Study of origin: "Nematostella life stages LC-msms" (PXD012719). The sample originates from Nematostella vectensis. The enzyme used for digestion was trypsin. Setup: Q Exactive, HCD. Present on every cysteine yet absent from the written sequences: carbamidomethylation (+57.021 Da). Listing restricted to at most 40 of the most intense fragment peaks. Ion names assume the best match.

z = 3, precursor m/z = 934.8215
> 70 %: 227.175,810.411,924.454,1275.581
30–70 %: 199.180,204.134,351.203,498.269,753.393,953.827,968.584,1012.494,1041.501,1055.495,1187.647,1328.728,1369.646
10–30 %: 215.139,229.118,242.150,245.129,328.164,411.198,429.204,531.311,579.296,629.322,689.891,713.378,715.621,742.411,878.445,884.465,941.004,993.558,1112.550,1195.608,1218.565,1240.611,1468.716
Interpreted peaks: 1275.581 y(12), 924.454 y(9), 227.175 b(2), 810.411 y(8), 199.180 a(2), 1055.495 y(10), 968.584 b(9), 351.203 y(3), 498.269 y(4), 753.393 y(7), 204.134 y(2), 245.129 PF internal, 1218.565 y(11), 215.139 TL internal
Best candidate: LLLSANDKLPFTTLGYMNGPSAFFGK
Confidence: highly likely, 90%
Formula: C131H200N30O36S
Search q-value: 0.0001
Measured neutral mass: 2801.443 Da
Order not fixed by the main ion series: L3-L9, P10-L14, P20-A22, G25-K26